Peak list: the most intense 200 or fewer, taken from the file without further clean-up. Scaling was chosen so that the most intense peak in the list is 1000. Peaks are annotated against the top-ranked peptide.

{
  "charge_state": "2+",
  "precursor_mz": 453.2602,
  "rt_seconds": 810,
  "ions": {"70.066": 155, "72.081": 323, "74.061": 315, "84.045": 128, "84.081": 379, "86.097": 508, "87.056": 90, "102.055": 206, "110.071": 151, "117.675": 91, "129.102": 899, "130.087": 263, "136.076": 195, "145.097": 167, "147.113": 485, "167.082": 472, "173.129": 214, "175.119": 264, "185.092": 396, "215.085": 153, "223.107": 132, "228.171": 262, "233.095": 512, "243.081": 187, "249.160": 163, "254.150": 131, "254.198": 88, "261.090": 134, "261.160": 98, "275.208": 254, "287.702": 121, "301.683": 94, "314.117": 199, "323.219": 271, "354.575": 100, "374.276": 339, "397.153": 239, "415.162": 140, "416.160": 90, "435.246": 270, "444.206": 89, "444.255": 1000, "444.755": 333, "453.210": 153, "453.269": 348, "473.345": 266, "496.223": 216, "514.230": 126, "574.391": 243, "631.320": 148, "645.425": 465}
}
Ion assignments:
mz,ion
72.081,imm(V)
74.061,imm(T)
84.045,imm(E-H2O)
84.081,imm(K-NH3)
102.055,a1
129.102,y1-H2O
130.087,y1-NH3
147.113,y1
228.171,VK internal
233.095,a2
243.081,b2-H2O
261.090,b2
275.208,y2
287.702,y5(2+)
314.117,b3-H2O
323.219,y6(2+)
374.276,y3
415.162,b4-H2O
444.255,prec-H2O(2+)
444.755,prec-H2O(2+) M+1
473.345,y4
514.230,b5-H2O
574.391,y5
631.320,b6
645.425,y6
Proposed peptide: EMATVVKK
Probability: 99%
Other possibilities: none
Mass error: +0.7 ppm | Cleavages seen: 6 of 7 | From protein: Aspartate aminotransferase, mitochondrial (GOT2, P12344) | Location: 228-235 | Taxon: Bos taurus | Order not shown by the fragments: E1-M2

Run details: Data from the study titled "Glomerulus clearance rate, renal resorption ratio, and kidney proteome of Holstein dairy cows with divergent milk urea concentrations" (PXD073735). Species sampled: Bos taurus. Conditions of this sample: strain: German Holstein; material: kidney cortex and medulla; medium: total mixed ration, 15% crude protein. Digested with trypsin. Measured on Q Exactive HF.